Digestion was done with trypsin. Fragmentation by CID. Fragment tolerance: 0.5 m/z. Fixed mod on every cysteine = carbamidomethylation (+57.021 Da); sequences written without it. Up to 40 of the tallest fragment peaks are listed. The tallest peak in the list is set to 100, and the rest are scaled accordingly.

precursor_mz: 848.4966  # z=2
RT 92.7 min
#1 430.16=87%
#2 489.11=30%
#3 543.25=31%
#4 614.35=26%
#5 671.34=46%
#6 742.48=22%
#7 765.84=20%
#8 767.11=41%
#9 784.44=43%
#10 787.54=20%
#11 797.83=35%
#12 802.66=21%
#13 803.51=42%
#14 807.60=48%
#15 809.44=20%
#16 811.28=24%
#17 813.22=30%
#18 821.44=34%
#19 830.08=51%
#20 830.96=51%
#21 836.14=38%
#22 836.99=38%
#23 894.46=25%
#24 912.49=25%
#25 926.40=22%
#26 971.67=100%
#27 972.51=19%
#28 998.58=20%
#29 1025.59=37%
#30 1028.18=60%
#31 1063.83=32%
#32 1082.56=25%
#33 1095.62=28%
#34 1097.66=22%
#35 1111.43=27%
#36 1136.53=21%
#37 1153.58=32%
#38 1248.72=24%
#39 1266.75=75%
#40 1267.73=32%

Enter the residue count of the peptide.
Its length is 17 residues.

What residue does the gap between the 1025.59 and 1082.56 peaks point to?
The observed gap, 56.97, agrees with the residue mass of glycine (G), 57.02.

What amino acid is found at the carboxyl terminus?
K, that is, lysine.

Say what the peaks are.
430.16,y4
543.25,y5
614.35,y6
671.34,y7
784.44,y8
998.58,y10
1097.66,y11
813.22,y16^2
912.49,b9
1025.59,b10
1082.56,b11
1153.58,b12
1266.75,b13
894.46,b9-H2O
1248.72,b13-H2O
1267.73,b13 M+1

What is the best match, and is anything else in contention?
AIVDSIVTLIGAIPDAK
Estimated probability: 99%
Also possible: none

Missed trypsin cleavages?
No site was missed.

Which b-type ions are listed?
b9, b10, b11, b12 and b13.

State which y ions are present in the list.
y4, y5, y6, y7, y8, y10, y11 and y16.

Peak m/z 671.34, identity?
It is y7 at m/z 671.34: the last 7 residues (GAIPDAK), charge 1+.